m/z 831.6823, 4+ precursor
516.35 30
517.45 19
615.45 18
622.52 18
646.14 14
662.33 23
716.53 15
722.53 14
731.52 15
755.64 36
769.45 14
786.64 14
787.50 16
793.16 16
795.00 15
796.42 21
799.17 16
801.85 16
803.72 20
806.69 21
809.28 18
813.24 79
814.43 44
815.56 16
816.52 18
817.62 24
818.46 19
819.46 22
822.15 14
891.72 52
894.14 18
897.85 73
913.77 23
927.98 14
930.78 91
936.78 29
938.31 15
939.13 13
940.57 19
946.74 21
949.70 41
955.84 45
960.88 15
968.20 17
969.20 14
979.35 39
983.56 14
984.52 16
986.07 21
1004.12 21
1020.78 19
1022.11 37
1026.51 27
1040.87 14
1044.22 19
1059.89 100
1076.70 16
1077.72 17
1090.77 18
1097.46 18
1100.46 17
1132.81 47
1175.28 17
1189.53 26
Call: VQ[Deamidated]VGEVEHPM[Oxidation]VEGHFIQFIALETTVGAQIK, outside chance, 30% or VQVGEVEHPM[Oxidation]VEGHFIQFIALETTVGAQIK with an M+1 precursor, outside chance, 30% or VQVGEVEHPM[Oxidation]VEGHFIQ[Deamidated]FIALETTVGAQIK, outside chance, 20%
Observed mass: 3322.700 Da
Annotation for the first candidate: y5 at 516.35, y6 at 615.45, y7 at 716.53, y8 at 817.62, y9 at 946.74, y10 at 1059.89

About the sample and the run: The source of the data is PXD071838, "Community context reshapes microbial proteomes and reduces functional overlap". Seven gut bacterial species were grown in YCFA medium with wheat straw fiber or fructose as single cultures, pairwise cultures and four-member consortia to test how community partners reshape each species' proteome. Cell pellets and culture supernatants were profiled by GeLC-MS/MS or fractionated shotgun proteomics. The proteins were cleaved with trypsin. How were the ions fragmented? By CID. Fragment m/z values are accurate only to about 0.5.